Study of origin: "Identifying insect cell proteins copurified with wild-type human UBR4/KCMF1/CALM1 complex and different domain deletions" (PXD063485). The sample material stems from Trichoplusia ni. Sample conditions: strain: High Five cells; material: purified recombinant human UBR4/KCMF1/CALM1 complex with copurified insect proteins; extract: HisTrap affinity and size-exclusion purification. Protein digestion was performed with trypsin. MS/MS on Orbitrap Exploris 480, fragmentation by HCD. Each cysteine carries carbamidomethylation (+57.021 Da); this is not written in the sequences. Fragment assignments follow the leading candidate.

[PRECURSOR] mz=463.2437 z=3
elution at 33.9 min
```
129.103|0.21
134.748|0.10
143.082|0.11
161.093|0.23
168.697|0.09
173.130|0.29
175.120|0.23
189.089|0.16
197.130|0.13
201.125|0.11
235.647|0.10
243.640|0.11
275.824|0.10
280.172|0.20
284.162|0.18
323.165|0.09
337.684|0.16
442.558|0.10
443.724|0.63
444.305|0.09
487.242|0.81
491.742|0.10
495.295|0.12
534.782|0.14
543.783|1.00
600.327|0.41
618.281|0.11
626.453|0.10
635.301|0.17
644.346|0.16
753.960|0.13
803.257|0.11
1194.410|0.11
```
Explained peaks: y9(2+) 543.783 | y8(2+) 487.242 | y7(2+) 443.724 | y10(2+) 600.327 | internal-SI-CO 173.130 | a2 161.093 | y1 175.120 | y4(2+) 280.172 | b3-H2O 284.162 | y5(2+) 337.684 | b2 189.089 | y9-H2O(2+) 534.782 | internal-SI 201.125 | y3 444.305
Peptide call: TSILSPDDDRLR
Match probability: 0.99
Calculated mass: 1386.7103 Da
Share of listed intensity explained: 67%
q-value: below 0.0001
Neutral mass: 1386.709 Da
Residues the ladder does not order: T1-S2, P6-D7, R10-L11